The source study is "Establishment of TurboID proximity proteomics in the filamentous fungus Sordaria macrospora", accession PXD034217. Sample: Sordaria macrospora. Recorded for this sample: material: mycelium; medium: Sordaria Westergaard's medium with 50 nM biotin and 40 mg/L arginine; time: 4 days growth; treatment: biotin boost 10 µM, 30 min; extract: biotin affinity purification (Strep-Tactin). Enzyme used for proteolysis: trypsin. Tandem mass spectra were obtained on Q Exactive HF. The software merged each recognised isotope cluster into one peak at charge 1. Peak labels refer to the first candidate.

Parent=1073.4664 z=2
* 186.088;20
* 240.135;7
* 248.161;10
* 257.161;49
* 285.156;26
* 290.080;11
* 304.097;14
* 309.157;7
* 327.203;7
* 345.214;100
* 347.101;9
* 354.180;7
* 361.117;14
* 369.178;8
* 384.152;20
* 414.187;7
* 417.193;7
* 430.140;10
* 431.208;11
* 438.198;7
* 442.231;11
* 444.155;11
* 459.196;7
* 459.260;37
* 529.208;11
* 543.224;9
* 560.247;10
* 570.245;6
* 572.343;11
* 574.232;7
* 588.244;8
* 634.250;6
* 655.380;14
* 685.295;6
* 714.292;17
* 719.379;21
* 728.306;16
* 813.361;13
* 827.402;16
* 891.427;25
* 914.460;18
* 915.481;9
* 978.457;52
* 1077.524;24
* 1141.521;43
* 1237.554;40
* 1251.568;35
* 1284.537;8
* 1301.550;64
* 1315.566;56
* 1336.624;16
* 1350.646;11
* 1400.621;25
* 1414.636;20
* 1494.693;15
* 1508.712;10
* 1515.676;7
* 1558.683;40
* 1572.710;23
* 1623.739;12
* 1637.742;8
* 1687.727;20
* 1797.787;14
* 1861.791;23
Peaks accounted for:
186.09 b3
248.16 y2
257.16 a4
285.16 b4
304.10 int(C[Propionamide]E)
327.20 y3-H2O
345.21 y3
361.12 int(C[Propionamide]EG)
431.21 a5
442.23 y4-NH3
459.20 b5
459.26 y4
560.25 a6
572.34 y5
588.24 b6
655.38 y6-CH4SO
719.38 y6
728.31 b8-H2O
891.43 y8
914.46 y9-CH4SO
978.46 y9
1077.52 y10-CH4SO
1141.52 y10
1237.55 y11-CH4SO
1284.54 y11-NH3
1301.55 y11
1336.62 y12-CH4SO
1400.62 y12
1494.69 y14-CH4SO
1558.68 y14
1623.74 y15-CH4SO
1687.73 y15
1797.79 y16-CH4SO
1861.79 y16
Interpretation: AGGVC[Propionamide]EGTVC[Carbamidomethyl]YSGDM[Oxidation]LNPTK
Estimated confidence: very likely
Mods: propionamide on C5, carbamidomethylation on C10 and oxidation on M15; Chemical formula: C87H140N24O33S3; Precursor mass error: +0.3 ppm; Explained intensity: 68%; Bond coverage: 14 of 19; Measured neutral mass: 2144.918 Da